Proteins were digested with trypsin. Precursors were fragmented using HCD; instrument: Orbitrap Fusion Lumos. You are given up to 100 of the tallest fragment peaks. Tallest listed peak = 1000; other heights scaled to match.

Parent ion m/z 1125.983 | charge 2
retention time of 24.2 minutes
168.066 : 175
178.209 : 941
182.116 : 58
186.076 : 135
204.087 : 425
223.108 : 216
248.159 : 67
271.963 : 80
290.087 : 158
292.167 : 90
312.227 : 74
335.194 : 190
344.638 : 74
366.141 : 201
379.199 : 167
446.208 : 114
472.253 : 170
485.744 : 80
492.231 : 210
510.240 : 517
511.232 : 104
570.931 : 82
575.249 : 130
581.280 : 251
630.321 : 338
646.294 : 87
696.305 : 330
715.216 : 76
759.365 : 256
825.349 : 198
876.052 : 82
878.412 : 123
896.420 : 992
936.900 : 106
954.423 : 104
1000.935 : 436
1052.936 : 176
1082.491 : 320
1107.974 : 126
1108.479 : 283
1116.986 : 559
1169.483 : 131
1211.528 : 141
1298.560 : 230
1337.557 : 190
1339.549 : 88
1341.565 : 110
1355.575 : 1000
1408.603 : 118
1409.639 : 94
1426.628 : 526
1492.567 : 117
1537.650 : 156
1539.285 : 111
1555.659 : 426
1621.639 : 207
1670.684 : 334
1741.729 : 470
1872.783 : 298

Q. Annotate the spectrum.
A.
a2 223.108
y2 248.159
int. YK 292.167
y3 335.194
b3 379.199
int. KMAD 446.208
y4 472.253
b4-H2O 492.231
b4 510.240
b5 581.280
y6 630.321
b6 696.305
y7 759.365
b7 825.349
y8-H2O 878.412
y8 896.420
y18^2 936.900
y19^2 1000.935
b20^2 1052.936
y10 1082.491
p-H2O^2 1116.986
b11 1169.483
y11 1211.528
y12 1298.560
b13-H2O 1337.557
y13 1355.575
y14-H2O 1408.603
y14 1426.628
y15-H2O 1537.650
y15 1555.659
b15 1621.639
y16 1670.684
y17 1741.729
y18 1872.783

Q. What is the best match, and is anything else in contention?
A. SYKMADEAGSEADHEGTHSTK
Assignment confidence: 99%
Alternatives: none

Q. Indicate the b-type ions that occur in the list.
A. b3, b4, b5, b6, b7, b11, b15 and b20.

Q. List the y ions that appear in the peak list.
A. y2, y3, y4, y6, y7, y8, y10, y11, y12, y13, y14, y15, y16, y17, y18 and y19.